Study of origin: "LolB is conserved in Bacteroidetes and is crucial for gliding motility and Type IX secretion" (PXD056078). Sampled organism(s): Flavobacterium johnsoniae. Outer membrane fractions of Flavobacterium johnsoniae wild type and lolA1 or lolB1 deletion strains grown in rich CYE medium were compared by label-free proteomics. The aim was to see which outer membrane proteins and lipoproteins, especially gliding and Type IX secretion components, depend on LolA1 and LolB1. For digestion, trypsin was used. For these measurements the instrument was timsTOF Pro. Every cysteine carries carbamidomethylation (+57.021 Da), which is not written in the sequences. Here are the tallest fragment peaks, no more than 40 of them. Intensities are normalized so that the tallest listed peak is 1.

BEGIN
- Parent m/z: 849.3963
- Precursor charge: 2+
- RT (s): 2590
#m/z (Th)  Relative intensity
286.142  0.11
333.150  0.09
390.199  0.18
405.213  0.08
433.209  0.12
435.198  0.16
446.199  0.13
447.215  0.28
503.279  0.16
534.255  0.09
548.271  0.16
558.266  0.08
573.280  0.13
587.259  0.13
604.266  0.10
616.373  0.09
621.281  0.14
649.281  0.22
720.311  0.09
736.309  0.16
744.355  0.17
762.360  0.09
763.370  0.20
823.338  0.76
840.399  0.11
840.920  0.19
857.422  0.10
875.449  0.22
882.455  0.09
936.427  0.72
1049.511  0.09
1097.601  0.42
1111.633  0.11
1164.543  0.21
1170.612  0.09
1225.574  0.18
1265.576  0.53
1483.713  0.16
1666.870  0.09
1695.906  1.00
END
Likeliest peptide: N[Deamidated]VAFTDILSDGSSENK - 98%
Modified residues: deamidation on N1
Molecular formula: C71H112N18O30
Calculated monoisotopic mass: 1696.7792 Da
Bond coverage: 10 of 15
Neutral mass: 1696.778 Da
Residues the ladder does not order: N1-V2, G11-S13, E14-K16
Matched peaks: 286.142 (b3+), 390.199 (y3+), 405.213 (a4+), 433.209 (b4+), 534.255 (b5+), 604.266 (y6-NH3+), 621.281 (y6+), 649.281 (b6+), 736.309 (y7+), 744.355 (b7-H2O+), 762.360 (b7+), 823.338 (y8+), 840.399 (precursor-H2O++), 875.449 (b8+), 936.427 (y9+), 1049.511 (y10+), 1164.543 (y11+), 1265.576 (y12+), 1483.713 (y14+)